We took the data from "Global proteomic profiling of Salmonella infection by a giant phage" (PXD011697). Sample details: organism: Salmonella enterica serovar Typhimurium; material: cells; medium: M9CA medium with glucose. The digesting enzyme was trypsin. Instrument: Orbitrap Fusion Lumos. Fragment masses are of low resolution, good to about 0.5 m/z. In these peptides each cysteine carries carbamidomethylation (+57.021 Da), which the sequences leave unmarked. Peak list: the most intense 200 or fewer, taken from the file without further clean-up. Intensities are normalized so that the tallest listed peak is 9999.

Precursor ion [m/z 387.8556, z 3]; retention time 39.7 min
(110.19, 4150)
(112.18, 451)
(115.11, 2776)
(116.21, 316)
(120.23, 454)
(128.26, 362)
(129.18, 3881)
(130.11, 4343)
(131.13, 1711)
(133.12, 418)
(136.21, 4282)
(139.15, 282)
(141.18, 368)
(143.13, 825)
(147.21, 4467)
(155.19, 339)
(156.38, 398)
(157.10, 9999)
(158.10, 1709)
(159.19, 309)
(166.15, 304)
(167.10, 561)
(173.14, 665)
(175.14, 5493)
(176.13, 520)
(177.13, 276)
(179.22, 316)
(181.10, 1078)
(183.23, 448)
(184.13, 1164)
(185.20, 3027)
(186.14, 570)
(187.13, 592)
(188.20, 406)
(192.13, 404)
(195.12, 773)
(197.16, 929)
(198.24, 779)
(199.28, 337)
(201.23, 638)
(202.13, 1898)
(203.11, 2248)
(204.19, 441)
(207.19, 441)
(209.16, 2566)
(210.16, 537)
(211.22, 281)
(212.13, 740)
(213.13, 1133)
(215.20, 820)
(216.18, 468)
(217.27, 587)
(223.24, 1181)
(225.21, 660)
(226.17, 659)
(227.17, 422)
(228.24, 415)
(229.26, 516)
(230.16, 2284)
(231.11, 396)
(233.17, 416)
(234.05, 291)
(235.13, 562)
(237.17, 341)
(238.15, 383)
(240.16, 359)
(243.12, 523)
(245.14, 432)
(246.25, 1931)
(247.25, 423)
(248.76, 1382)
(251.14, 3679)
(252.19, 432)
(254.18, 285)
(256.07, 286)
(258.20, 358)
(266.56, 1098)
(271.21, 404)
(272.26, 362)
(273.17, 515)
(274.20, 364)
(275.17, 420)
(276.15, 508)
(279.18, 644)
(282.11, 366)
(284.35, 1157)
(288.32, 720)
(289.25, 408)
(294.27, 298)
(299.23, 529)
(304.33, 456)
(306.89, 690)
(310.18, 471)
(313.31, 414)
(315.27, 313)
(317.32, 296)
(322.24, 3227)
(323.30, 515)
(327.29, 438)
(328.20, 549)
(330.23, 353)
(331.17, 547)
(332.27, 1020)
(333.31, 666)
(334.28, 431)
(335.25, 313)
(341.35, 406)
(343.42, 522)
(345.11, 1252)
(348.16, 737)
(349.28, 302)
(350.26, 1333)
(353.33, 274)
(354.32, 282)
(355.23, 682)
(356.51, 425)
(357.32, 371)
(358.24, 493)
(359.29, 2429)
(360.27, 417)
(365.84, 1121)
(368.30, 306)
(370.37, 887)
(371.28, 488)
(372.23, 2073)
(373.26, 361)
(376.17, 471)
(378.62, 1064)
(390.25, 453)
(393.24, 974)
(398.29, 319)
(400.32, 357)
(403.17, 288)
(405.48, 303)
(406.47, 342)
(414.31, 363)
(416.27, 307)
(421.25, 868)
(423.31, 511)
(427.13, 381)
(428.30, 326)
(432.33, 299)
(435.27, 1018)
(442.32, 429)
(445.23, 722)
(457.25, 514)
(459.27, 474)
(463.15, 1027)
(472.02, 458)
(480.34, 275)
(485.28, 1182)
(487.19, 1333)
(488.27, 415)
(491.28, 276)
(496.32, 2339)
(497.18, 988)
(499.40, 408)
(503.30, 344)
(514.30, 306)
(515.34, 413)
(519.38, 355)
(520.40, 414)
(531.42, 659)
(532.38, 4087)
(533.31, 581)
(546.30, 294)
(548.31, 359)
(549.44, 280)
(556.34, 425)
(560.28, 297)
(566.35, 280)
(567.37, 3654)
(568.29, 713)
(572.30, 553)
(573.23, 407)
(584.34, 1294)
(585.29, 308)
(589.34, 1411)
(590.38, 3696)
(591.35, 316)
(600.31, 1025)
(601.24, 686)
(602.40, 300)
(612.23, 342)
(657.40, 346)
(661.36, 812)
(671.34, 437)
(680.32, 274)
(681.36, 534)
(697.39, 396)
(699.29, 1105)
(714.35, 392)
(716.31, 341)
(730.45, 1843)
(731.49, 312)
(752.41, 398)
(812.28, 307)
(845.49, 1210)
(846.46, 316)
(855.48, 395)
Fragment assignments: 147.21 y1, 246.25 y2, 359.29 y3, 496.32 y4, 248.76 y4^2+, 567.37 y5, 284.35 y5^2+, 730.45 y6, 365.84 y6^2+, 845.49 y7, 203.11 b2, 129.18 y1-H2O, 130.11 y1-NH3, 393.24 b7-H2O^2+, 175.14 a2, 110.19 imm. H, 136.21 imm. Y, 360.27 y3 iso1, 497.18 y4 iso1, 568.29 y5 iso1, 731.49 y6 iso1, 846.46 y7 iso1
Suggested sequence: SDNDYAHLVK
How sure: 0.99
Other possibilities: n/a
Calculated monoisotopic mass: 1160.5462 Da | Intensity explained: 28% | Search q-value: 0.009 | Precursor neutral mass: 1160.545 Da | Stretches of unproven order: S1-D2